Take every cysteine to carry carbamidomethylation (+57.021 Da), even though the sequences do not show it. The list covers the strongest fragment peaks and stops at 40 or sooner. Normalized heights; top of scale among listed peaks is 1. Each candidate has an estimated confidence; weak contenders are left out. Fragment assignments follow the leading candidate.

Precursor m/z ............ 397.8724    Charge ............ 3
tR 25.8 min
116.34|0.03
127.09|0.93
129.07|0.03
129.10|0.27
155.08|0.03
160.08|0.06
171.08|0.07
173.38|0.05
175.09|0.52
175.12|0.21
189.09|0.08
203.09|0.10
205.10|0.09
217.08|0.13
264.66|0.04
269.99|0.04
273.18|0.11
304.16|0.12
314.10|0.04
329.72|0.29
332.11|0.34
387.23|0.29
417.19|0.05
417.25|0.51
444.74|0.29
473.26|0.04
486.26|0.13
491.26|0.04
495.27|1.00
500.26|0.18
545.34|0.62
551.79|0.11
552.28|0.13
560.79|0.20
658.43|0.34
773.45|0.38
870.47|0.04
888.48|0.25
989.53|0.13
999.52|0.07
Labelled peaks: 175.09 (a2), 175.12 (y1), 189.09 (internal TN(+0.98)-CO), 203.09 (b2), 217.08 (internal TN(+0.98)), 264.66 (y4-NH3²⁺), 273.18 (y4²⁺), 304.16 (y2), 314.10 (internal TN(+0.98)D-H2O), 329.72 (y5²⁺), 332.11 (internal TN(+0.98)D), 387.23 (y6²⁺), 417.25 (y3), 444.74 (y7²⁺), 486.26 (y8-H2O²⁺), 495.27 (y8²⁺), 545.34 (y4), 551.79 (y9-H2O²⁺), 552.28 (y9-H2O²⁺ iso1), 560.79 (y9²⁺), 658.43 (y5), 773.45 (y6), 870.47 (y7-H2O), 888.48 (y7), 989.53 (y8)
Best hit: AMTN(+0.98)DLKLER
Estimated probability: 0.99
Modified residues: deamidation on N4
Theoretical neutral mass: 1190.5965 Da
Error: -1.0 ppm
Matched intensity: 76%
Bonds covered: 9 of 9
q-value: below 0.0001
From protein: NADH-quinone oxidoreductase subunit 5 (nqo5, A0A0D8FWJ9)
Position in protein: 46-55
Measured neutral mass: 1190.595 Da
Residues the ladder does not order: none

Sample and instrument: The biological source of the sample is Ferrimicrobium acidiphilum DSM 19497. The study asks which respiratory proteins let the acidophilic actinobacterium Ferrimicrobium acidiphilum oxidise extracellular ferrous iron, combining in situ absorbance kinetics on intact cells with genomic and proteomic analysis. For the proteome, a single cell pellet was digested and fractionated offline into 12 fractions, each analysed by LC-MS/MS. Recorded for this sample: strain: DSM 19497; material: cells. Digest: trypsin. Mass spectrometer Orbitrap Fusion, fragmentation HCD.